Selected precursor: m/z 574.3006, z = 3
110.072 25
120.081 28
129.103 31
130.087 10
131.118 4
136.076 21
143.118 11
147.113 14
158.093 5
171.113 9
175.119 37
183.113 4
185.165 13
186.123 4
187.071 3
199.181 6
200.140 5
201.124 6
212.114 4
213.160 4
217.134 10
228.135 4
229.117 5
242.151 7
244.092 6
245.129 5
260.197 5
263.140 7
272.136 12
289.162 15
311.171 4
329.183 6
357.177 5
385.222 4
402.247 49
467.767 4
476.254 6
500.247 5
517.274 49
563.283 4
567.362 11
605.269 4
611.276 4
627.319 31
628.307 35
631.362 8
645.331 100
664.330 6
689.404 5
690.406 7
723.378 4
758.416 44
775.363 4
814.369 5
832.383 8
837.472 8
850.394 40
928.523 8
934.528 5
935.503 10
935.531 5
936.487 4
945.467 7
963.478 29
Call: KAEFSTEGLIQDLNR
Confidence: very high, 99%
Mass error: +0.5 ppm | Share of listed intensity explained: 71% | Bonds covered: 13 of 14 | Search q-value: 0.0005 | Residues the ladder does not order: K1-A2
What each peak is: 120.081: immonium F; 143.118: internal-GL-CO; 158.093: y1-NH3+; 171.113: internal-GL; 175.119: y1+; 183.113: b2-NH3+; 187.071: internal-EG; 200.140: b2+; 201.124: internal-DL-CO; 228.135: internal-LN; 229.117: internal-DL; 242.151: internal-IQ; 244.092: internal-QD; 272.136: y2-NH3+; 289.162: y2+; 311.171: b3-H2O+; 329.183: b3+; 357.177: internal-IQD; 385.222: y3-NH3+; 402.247: y3+; 476.254: b4+; 500.247: y4-NH3+; 517.274: y4+; 563.283: b5+; 627.319: y5-H2O+; 628.307: y5-NH3+; 645.331: y5+; 664.330: b6+; 758.416: y6+; 775.363: b7-H2O+; 832.383: b8-H2O+; 850.394: b8+; 928.523: y8+; 945.467: b9-H2O+; 963.478: b9+

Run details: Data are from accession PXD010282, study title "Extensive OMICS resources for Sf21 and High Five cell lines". Species listed for the study: Spodoptera frugiperda and Trichoplusia ni. Experimental condition: strain: Sf21; material: cells; extract: tryptic peptides, high pH reversed-phase prefractionated; method: MaxQuant Andromeda peak list, HCD FTMS. Protein digestion was performed with trypsin. The peak lists were processed by MaxQuant, which moves fragments of known charge to their 1+ m/z.